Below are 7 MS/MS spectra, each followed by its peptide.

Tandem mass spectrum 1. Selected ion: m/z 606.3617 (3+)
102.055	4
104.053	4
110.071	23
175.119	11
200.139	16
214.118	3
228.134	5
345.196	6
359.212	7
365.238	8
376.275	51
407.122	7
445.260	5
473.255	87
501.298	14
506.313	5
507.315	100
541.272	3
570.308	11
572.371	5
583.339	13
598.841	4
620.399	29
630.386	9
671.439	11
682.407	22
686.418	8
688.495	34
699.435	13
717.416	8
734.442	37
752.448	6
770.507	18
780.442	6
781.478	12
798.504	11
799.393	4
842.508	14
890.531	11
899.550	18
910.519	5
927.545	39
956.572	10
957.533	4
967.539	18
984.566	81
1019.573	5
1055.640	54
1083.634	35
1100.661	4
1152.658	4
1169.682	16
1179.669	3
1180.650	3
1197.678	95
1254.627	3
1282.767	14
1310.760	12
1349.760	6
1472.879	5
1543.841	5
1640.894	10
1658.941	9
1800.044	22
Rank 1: (tmt)-DRVVVEGVNIMK(tmt) [99%]
Share of listed intensity explained: 72%
Protein: Large ribosomal subunit protein uL24 (rplX, P60734)
Position in protein: 31-42
Species: Staphylococcus aureus
Ion assignments: {"507.32": "y2", "1197.68": "b9", "984.57": "b7", "1055.64": "a8", "376.28": "y1", "927.55": "b6", "734.44": "y4", "1083.63": "b8", "620.40": "y3", "682.41": "b4-NH3", "967.54": "b7-NH3", "899.55": "a6", "770.51": "a5", "1169.68": "a9", "200.14": "internal-NI-CO", "501.30": "b2", "1282.77": "a10", "583.34": "b3-NH3", "699.44": "b4", "1310.76": "b10", "781.48": "b5-NH3", "890.53": "y6", "671.44": "a4", "798.50": "b5", "956.57": "a7", "717.42": "y4-NH3", "359.21": "y4-NH3++", "345.20": "b1", "910.52": "b6-NH3", "572.37": "a3", "1472.88": "y11", "1019.57": "y7", "228.13": "internal-NI", "102.06": "E immonium", "104.05": "M immonium", "214.12": "internal-VN", "1179.67": "b9-H2O", "1180.65": "b9-NH3"}

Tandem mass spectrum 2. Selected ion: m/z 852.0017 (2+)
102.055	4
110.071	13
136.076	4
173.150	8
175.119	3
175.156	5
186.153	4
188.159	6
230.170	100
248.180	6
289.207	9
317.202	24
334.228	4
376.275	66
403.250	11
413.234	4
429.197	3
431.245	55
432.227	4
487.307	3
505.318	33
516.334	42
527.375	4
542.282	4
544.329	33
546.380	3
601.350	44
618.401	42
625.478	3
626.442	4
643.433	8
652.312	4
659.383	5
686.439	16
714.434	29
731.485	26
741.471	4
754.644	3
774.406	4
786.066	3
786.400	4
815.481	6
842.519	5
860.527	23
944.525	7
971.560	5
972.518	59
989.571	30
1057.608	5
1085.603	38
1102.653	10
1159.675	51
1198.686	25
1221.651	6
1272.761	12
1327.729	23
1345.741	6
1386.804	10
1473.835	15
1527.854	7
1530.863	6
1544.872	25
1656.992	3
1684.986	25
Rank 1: (tmt)-SNIGIEEILEK(tmt) [99%]
Share of listed intensity explained: 80%
Protein: Elongation factor 4 (lepA, P65271)
Position in protein: 174-184
Species: Staphylococcus aureus
Ion assignments: {"230.17": "tag ion", "376.28": "y1", "972.52": "b7", "431.25": "b2", "1159.68": "y8", "601.35": "b4", "516.33": "a3", "618.40": "y3", "1085.60": "b8", "505.32": "y2", "544.33": "b3", "989.57": "y6", "714.43": "b5", "731.49": "y4", "1198.69": "b9", "317.20": "b1", "860.53": "y5", "1327.73": "b10", "686.44": "a5", "1272.76": "y9", "403.25": "a2", "1386.80": "y10", "1102.65": "y7", "289.21": "a1", "944.53": "a7", "1057.61": "a8", "971.56": "y6-H2O", "842.52": "y5-H2O", "102.06": "E immonium", "413.23": "b2-H2O", "429.20": "internal-GIEE", "487.31": "y2-H2O"}

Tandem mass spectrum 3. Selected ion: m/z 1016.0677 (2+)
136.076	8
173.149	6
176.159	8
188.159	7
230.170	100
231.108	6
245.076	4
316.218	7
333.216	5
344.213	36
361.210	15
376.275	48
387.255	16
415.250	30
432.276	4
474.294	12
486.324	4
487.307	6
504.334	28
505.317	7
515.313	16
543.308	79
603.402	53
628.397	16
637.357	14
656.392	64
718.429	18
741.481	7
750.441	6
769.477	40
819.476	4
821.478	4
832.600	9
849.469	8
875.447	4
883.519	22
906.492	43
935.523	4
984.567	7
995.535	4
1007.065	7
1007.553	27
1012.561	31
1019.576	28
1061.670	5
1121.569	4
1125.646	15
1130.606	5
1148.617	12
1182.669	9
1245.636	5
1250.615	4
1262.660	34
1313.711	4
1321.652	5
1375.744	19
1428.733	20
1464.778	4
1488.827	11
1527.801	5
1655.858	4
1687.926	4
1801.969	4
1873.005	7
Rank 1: (tmt)-NAQLINELGMDVQK(tmt) [99%]
Share of listed intensity explained: 85%
Protein: Epoxyqueuosine reductase QueH (queH, A0A0H3JUG6)
Position in protein: 163-176
Species: Staphylococcus aureus
Ion assignments: {"230.17": "tag ion", "543.31": "b3", "656.39": "b4", "603.40": "y3", "376.28": "y1", "906.49": "y6", "769.48": "b5", "344.21": "b1", "1262.66": "y9", "1012.56": "b7", "415.25": "b2", "504.33": "y2", "1019.58": "y7", "1007.55": "prec-NH3++", "883.52": "b6", "1428.73": "b11", "1375.74": "y10", "718.43": "y4", "515.31": "a3", "387.26": "a2", "628.40": "a4", "1125.65": "b8", "1148.62": "y8", "1488.83": "y11", "1182.67": "b9", "849.47": "y5", "741.48": "a5", "316.22": "a1", "984.57": "a7", "1007.07": "prec-H2O++", "487.31": "y2-NH3", "1245.64": "y9-NH3", "1527.80": "b12", "1130.61": "y8-H2O", "1313.71": "b10", "1687.93": "y13", "1655.86": "b13", "486.32": "y2-H2O", "995.54": "b7-NH3"}

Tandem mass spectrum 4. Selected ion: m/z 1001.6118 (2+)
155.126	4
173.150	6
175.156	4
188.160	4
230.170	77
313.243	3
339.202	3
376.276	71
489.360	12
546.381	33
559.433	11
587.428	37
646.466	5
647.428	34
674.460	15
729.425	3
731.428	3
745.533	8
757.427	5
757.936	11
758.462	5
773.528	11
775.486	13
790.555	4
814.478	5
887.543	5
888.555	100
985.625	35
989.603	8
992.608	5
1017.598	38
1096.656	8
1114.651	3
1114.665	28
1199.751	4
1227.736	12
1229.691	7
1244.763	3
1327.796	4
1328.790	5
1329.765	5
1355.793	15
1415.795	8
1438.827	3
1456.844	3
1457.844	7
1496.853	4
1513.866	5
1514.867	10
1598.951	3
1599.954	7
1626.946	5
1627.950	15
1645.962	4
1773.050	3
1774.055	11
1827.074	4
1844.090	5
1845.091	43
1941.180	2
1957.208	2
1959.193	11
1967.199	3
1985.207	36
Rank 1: (tmt)-K(tmt)SVDEPLQTGIK(tmt) [99%]
Share of listed intensity explained: 73%
Protein: ATP synthase subunit alpha (atpA, P63675)
Position in protein: 140-151
Species: Staphylococcus aureus
Ion assignments: {"888.56": "b4", "230.17": "tag ion", "376.28": "y1", "1017.60": "b5", "587.43": "b1", "985.63": "y7", "647.43": "y4", "546.38": "y3", "1114.67": "y8", "1355.79": "b8", "674.46": "b2", "775.49": "y5", "1227.74": "b7", "489.36": "y2", "773.53": "b3", "559.43": "a1", "1415.80": "y11", "989.60": "a5", "745.53": "a3", "1229.69": "y9", "758.46": "y5-NH3", "1626.95": "b11", "1328.79": "a8 isotope", "992.61": "prec-H2O++", "646.47": "a2", "757.43": "b10++", "1513.87": "b10", "1327.80": "a8", "1438.83": "b9-H2O", "1456.84": "b9", "1598.95": "a11", "1114.65": "b6", "339.20": "internal-PLQ"}

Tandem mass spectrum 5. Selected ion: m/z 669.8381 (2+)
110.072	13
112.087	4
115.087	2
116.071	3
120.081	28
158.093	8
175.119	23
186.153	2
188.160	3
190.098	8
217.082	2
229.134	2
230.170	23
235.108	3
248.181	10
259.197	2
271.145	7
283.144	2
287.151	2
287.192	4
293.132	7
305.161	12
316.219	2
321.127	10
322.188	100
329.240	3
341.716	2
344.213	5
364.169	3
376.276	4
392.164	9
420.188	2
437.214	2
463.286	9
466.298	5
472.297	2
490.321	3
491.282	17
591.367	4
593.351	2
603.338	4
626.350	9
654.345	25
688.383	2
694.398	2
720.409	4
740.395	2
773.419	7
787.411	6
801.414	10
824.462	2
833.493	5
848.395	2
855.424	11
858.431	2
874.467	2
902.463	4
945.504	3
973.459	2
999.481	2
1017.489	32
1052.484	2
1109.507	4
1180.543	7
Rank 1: (tmt)-GGFYFTDFR [99%]
Share of listed intensity explained: 67%
Ion assignments: {"322.19": "y2", "1017.49": "b7", "120.08": "F immonium", "654.35": "b4", "175.12": "y1", "230.17": "tag ion", "491.28": "b3", "305.16": "y2-NH3", "801.41": "b5", "626.35": "a4", "463.29": "a3", "158.09": "y1-NH3", "773.42": "a5", "344.21": "b2", "902.46": "b6", "287.19": "b1", "112.09": "R-NH3 immonium", "874.47": "a6", "259.20": "a1", "999.48": "b7-H2O", "1052.48": "y8", "420.19": "y3-NH3", "437.21": "y3", "848.40": "y6", "217.08": "internal-TD", "316.22": "a2"}

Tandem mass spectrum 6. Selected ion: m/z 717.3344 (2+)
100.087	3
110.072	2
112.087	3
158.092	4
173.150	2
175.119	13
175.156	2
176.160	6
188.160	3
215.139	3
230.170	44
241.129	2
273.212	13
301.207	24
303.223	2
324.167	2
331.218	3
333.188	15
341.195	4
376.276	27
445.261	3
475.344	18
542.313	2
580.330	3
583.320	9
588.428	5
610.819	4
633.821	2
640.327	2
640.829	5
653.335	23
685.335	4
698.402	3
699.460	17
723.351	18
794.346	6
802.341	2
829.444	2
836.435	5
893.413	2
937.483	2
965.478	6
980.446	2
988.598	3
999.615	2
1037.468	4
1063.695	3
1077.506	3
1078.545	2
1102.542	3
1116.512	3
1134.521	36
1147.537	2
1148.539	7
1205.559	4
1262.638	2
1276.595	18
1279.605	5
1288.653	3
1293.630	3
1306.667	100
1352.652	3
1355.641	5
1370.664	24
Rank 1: (tmt)-TNYDLEM(ox)M(ox)R [90%]
Share of listed intensity explained: 20%
Protein: UvrABC system protein B (uvrB, P67424)
Position in protein: 294-302
Species: Staphylococcus aureus
Ion assignments: {"230.17": "tag ion", "723.35": "b4", "175.12": "y1", "965.48": "b6", "836.44": "b5", "685.34": "prec-CH4SO++", "158.09": "y1-NH3", "580.33": "a3", "331.22": "b1", "445.26": "b2", "112.09": "R-NH3 immonium", "303.22": "a1", "937.48": "a6"}

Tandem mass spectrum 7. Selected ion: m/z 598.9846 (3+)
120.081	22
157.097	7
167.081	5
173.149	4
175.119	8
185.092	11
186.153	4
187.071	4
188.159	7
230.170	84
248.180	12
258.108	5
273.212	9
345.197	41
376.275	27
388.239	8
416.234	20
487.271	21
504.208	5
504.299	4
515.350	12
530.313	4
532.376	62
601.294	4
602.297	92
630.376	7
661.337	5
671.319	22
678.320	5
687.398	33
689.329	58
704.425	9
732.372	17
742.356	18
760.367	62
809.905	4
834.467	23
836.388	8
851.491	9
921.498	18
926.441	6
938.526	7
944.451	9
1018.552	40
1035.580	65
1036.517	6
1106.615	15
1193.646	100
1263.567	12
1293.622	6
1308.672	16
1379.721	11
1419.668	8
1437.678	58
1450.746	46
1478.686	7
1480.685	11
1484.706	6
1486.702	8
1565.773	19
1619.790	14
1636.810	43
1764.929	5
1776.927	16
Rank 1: (tmt)-DAADSAPSFGDRK(tmt) [99%]
Share of listed intensity explained: 79%
Ion assignments: {"1193.65": "y9", "602.30": "b4", "230.17": "tag ion", "1035.58": "y7", "532.38": "y2", "760.37": "b6", "689.33": "b5", "1450.75": "y12", "345.20": "b1", "1018.55": "y7-NH3", "687.40": "y4-NH3", "376.28": "y1", "834.47": "y5-NH3", "671.32": "b5-H2O", "120.08": "F immonium", "487.27": "b3", "416.23": "b2", "921.50": "y6-NH3", "742.36": "b6-H2O", "732.37": "a6", "1308.67": "y10", "1106.62": "y8", "515.35": "y2-NH3", "1263.57": "b11", "1379.72": "y11", "185.09": "internal-PS", "851.49": "y5", "944.45": "b8", "704.43": "y4", "388.24": "a2", "1419.67": "b12", "938.53": "y6", "630.38": "y3-NH3", "157.10": "internal-PS-CO", "926.44": "b8-H2O", "258.11": "internal-AAD", "661.34": "a5", "167.08": "internal-PS-H2O", "504.21": "internal-PSFGD", "187.07": "internal-AD"}

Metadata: The sample comes from Staphylococcus aureus. Cells or lysate treated with ticagrelor doses, heated across a temperature range; soluble protein collected, processed by modified SP3, trypsin-digested, TMT-labelled, analysed by shotgun LC-MS/MS on a Q Exactive Orbitrap. Enzyme: trypsin. Measured on Q Exactive.